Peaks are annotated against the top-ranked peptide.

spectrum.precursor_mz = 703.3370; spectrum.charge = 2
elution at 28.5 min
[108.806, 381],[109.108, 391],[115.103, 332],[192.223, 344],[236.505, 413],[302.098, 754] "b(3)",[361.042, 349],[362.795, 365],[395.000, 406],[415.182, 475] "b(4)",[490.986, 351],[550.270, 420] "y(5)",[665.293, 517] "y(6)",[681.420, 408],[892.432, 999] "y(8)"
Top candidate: DGELVNIDGFGNR
Match confidence: 90%
Modified residues: none | Molecular formula: C59H92N18O22 | Calculated monoisotopic mass: 1404.6634 Da | Intensity explained: 46% | Bond coverage: 5 of 12 | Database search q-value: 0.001 | Species: Eubacterium maltosivorans | Order not fixed by the main ion series: D1-E3, N6-I7, G9-R13

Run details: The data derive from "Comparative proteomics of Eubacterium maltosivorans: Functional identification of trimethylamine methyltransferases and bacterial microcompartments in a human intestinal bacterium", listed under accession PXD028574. Organism(s): Eubacterium maltosivorans. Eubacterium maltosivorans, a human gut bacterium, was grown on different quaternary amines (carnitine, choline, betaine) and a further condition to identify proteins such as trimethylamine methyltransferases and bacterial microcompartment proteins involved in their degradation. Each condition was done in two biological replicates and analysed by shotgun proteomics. The sample: material: cells; medium: basal medium with 2.5 g/L peptone and 2.5 g/L yeast extract; treatment: choline; dose: 20 mM; time: late exponential phase. Enzyme: trypsin. Acquisition details: instrument Orbitrap Exploris 480, fragmentation HCD.